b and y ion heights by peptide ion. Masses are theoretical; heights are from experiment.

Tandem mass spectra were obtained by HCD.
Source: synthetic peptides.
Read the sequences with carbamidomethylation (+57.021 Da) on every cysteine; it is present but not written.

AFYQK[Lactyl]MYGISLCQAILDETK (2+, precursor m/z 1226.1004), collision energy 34
147.1128 : 284 <y1+>
219.1128 : 597 <b2+>
248.1605 : 405 <y2+>
377.2031 : 198 <y3+>
382.1761 : 324 <b3+>
492.2300 : 867 <y4+>
510.2347 : 222 <b4+>
605.3141 : 999 <y5+>
710.3508 : 605 <b5+>
718.3981 : 662 <y6+>
789.4352 : 519 <y7+>
841.3913 : 258 <b6+>
917.4938 : 159 <y8+>
1004.4546 : 92 <b7+>
1447.7461 : 226 <y13+>

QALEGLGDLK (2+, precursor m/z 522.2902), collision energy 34
147.1128 : 399 <y1+>
200.1030 : 208 <b2+>
260.1969 : 889 <y2+>
273.1683 : 8 <y5++>
313.1870 : 127 <b3+>
375.2238 : 86 <y3+>
432.2453 : 412 <y4+>
499.2511 : 10 <b5+>
545.3293 : 125 <y5+>
602.3508 : 999 <y6+>
731.3934 : 567 <y7+>
844.4775 : 495 <y8+>
897.4677 : 14 <b9+>
915.5146 : 147 <y9+>

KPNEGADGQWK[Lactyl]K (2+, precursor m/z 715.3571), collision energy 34
147.1128 : 527 <y1+>
226.1550 : 338 <b2+>
340.1979 : 84 <b3+>
347.2289 : 999 <y2+>
469.2405 : 103 <b4+>
481.2405 : 18 <y8++>
526.2620 : 34 <b5+>
533.3082 : 392 <y3+>
542.2463 : 34 <b10++>
597.2991 : 113 <b6+>
602.7833 : 20 <y10++>
642.3044 : 41 <b11++>
651.3097 : 464 <y11++>
661.3668 : 33 <y4+>
712.3260 : 346 <b7+>
718.3882 : 594 <y5+>
833.4152 : 239 <y6+>
897.4061 : 554 <b9+>
904.4523 : 97 <y7+>
961.4738 : 586 <y8+>
1083.4854 : 591 <b10+>
1090.5164 : 328 <y9+>
1204.5593 : 538 <y10+>
1283.6014 : 268 <b11+>
1301.6121 : 779 <y11+>

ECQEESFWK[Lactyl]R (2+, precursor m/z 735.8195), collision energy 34
175.1190 : 620 <y1+>
375.2350 : 407 <y2+>
561.3143 : 515 <y3+>
708.3828 : 439 <y4+>
795.4148 : 999 <y5+>
924.4574 : 820 <y6+>
1053.5000 : 698 <y7+>
1181.5586 : 527 <y8+>

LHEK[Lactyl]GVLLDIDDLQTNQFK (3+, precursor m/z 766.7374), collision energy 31
147.1128 : 103 <y1+>
251.1503 : 24 <b2+>
268.6450 : 8 <y4++>
294.1812 : 31 <y2+>
319.1689 : 9 <y5++>
368.7030 : 6 <b6++>
380.1928 : 18 <b3+>
425.2451 : 29 <b7++>
536.2827 : 37 <y4+>
539.3006 : 46 <b9++>
580.3090 : 13 <b4+>
611.3091 : 12 <y10++>
637.3304 : 94 <y5+>
736.3988 : 95 <b6+>
767.4116 : 999 <b13++>
849.4828 : 64 <b7+>
878.4730 : 3 <y7+>
962.5670 : 30 <b8+>
993.5000 : 33 <y8+>
1024.5310 : 4 <y17++>
1077.5939 : 15 <b9+>
1108.5270 : 52 <y9+>
1221.6110 : 15 <y10+>
1336.6379 : 17 <y11+>
1533.8159 : 6 <b13+>

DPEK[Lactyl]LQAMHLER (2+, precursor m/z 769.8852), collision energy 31
175.1190 : 681 <y1+>
213.0870 : 194 <b2+>
304.1616 : 183 <y2+>
342.1296 : 308 <b3+>
417.2456 : 173 <y3+>
442.7240 : 12 <y7++>
499.2660 : 33 <y8++>
542.2457 : 407 <b4+>
554.3045 : 404 <y4+>
599.3240 : 99 <y9++>
655.3297 : 295 <b5+>
663.8453 : 49 <y10++>
685.3450 : 320 <y5+>
712.3718 : 357 <y11++>
756.3821 : 449 <y6+>
783.3883 : 45 <b6+>
854.4254 : 95 <b7+>
884.4407 : 894 <y7+>
985.4659 : 21 <b8+>
997.5248 : 999 <y8+>
1122.5248 : 31 <b9+>
1197.6409 : 219 <y9+>
1235.6089 : 34 <b10+>
1326.6835 : 122 <y10+>
1364.6515 : 3 <b11+>

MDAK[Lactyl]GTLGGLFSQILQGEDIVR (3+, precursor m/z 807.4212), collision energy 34
175.1190 : 356 <y1+>
387.2714 : 145 <y3+>
502.2984 : 108 <y4+>
518.2279 : 104 <b4+>
688.3624 : 673 <y6+>
816.4210 : 440 <y7+>
903.4241 : 125 <b9+>
929.5051 : 694 <y8+>
1016.5081 : 112 <b10+>
1042.5891 : 225 <y9+>
1257.6797 : 999 <y11+>

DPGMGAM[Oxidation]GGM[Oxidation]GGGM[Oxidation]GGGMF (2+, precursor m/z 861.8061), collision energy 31
166.0863 : 464 <y1+>
213.0870 : 391 <b2+>
270.1085 : 634 <b3+>
297.1267 : 618 <y2+>
354.1482 : 90 <y3+>
401.1489 : 350 <b4+>
458.1704 : 372 <b5+>
468.1911 : 176 <y5+>
529.2075 : 990 <b6+>
672.2480 : 50 <y7+>
676.2429 : 795 <b7+>
733.2643 : 94 <b8+>
790.2858 : 122 <b9+>
937.3212 : 449 <b10+>
990.3478 : 89 <y11+>
994.3427 : 187 <b11+>
1051.3641 : 97 <b12+>
1108.3856 : 999 <b13+>
1194.4047 : 47 <y13+>
1312.4425 : 22 <b15+>
1369.4640 : 52 <b16+>
1426.4855 : 113 <b17+>

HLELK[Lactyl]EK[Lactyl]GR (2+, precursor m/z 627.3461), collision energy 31
175.1190 : 145 <y1+>
232.1404 : 49 <y2+>
251.1503 : 999 <b2+>
380.1928 : 107 <b3+>
432.2565 : 112 <y3+>
437.7533 : 15 <y6++>
493.2769 : 68 <b4+>
558.8166 : 11 <y8++>
561.2991 : 149 <y4+>
693.3930 : 59 <b5+>
761.4152 : 170 <y5+>
822.4356 : 38 <b6+>
874.4993 : 270 <y6+>
1003.5419 : 941 <y7+>
1022.5517 : 12 <b7+>
1079.5731 : 11 <b8+>
1116.6259 : 396 <y8+>